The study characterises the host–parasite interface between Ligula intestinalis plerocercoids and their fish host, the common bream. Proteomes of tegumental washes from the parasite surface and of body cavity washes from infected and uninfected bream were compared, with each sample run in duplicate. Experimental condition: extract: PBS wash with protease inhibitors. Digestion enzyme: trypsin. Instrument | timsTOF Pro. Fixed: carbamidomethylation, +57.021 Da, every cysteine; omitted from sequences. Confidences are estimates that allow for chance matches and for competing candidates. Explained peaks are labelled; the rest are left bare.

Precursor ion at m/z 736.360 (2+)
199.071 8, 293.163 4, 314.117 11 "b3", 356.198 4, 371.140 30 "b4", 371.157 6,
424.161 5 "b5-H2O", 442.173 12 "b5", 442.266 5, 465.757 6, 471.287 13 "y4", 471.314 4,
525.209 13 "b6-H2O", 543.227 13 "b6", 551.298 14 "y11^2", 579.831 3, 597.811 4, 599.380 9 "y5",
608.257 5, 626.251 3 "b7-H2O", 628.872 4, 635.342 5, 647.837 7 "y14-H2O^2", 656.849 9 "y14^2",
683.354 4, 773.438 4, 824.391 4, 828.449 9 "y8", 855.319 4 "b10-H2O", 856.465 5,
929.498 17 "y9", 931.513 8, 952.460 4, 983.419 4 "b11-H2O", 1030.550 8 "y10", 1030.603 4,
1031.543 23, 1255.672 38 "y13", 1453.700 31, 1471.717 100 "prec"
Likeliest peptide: (+27.99)-MGPGATTGGDKPNLK
Match confidence: 0.90
Modified residues: formylation on the N-terminus; Elemental formula: C61H102N18O22S; Monoisotopic mass: 1470.7137 Da; Bonds covered: 9 of 14; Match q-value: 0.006